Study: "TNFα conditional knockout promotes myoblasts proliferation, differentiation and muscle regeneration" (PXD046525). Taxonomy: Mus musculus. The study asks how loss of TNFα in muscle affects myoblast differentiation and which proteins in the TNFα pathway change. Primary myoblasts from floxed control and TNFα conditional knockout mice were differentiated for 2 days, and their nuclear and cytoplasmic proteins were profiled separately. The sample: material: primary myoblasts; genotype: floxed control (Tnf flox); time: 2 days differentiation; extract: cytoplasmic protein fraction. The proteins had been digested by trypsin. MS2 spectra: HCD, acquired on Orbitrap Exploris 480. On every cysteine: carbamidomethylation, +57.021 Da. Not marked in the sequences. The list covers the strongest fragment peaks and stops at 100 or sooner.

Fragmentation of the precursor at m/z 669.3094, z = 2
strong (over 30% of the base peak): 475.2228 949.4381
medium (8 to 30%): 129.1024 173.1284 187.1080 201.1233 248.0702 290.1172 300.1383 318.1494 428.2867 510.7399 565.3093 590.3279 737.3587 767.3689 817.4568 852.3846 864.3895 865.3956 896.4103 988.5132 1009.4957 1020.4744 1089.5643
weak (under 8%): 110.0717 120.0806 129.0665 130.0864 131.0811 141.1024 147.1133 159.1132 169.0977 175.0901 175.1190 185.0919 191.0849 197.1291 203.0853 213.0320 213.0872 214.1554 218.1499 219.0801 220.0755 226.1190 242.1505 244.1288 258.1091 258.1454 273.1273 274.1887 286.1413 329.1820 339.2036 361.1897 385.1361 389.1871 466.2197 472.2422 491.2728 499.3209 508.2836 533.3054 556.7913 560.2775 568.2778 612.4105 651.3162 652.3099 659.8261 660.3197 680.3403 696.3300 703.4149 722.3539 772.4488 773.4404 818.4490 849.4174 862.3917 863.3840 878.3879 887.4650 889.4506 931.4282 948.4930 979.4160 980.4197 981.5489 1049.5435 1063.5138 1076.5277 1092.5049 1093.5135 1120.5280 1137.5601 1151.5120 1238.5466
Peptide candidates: {"VSMAPDGN[Deamidated]GGLYR": 0.99}
Calculated monoisotopic mass: 1336.6082 Da
Error: -2.9 ppm
Explained intensity: 46%
Backbone bonds with an ion: 10 of 12
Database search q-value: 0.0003
Organism: Mus musculus
Peak labels:
- a2, 159.11
- b2-H2O, 169.10
- int(MA-CO), 175.09
- y1, 175.12
- int(PD-CO), 185.09
- b2, 187.11
- int(SM-CO), 191.08
- int(MA), 203.09
- int(PD), 213.09
- int(SM), 219.08
- int(SMA), 290.12
- b3-H2O, 300.14
- b3, 318.15
- a4, 361.19
- int(PDGN[Deamidated]), 385.14
- b4, 389.19
- y9-H2O^2, 466.22
- y9^2, 475.22
- y4, 508.28
- y10^2, 510.74
- y5, 565.31
- y6, 680.34
- y7, 737.36
- y8, 852.38
- y9-H2O, 931.43
- y9, 949.44
- y10, 1020.47
- y11, 1151.51
- y12, 1238.55